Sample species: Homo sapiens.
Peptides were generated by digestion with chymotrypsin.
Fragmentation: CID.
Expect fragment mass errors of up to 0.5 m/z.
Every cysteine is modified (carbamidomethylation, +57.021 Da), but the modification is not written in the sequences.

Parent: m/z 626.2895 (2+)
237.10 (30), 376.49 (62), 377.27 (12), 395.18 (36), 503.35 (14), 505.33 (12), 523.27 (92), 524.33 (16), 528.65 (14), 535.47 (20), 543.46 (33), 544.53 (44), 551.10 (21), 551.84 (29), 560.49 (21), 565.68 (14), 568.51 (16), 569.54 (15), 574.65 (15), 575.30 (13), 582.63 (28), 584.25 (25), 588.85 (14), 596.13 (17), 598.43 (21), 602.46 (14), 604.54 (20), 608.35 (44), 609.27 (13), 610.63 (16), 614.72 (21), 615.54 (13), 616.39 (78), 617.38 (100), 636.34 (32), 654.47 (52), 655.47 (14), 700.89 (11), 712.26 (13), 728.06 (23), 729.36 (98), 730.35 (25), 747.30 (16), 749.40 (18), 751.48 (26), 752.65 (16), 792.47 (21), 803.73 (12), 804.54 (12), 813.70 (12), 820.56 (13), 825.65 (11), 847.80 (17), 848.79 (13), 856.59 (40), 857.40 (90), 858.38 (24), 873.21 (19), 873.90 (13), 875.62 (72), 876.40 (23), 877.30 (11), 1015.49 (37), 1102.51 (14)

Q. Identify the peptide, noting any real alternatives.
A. NMEQLLQSASM, high

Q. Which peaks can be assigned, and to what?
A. y(2) at 237.10, y(4) at 395.18, b(4) at 503.35, y(5) at 523.27, y(5) isotope at 524.33, b(5) at 616.39, precursor-H2O++ at 617.38, y(6) at 636.34, b(6)-NH3 at 712.26, b(6) at 729.36, b(6) isotope at 730.35, y(7) at 749.40, b(7) at 857.40, b(7) isotope at 858.38, b(9) at 1015.49, b(10) at 1102.51

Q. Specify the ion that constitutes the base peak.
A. What appears at m/z 617.38 is precursor-H2O++, namely the whole peptide after loss of water.

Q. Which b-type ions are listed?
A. b4, b5, b6, b7, b9 and b10.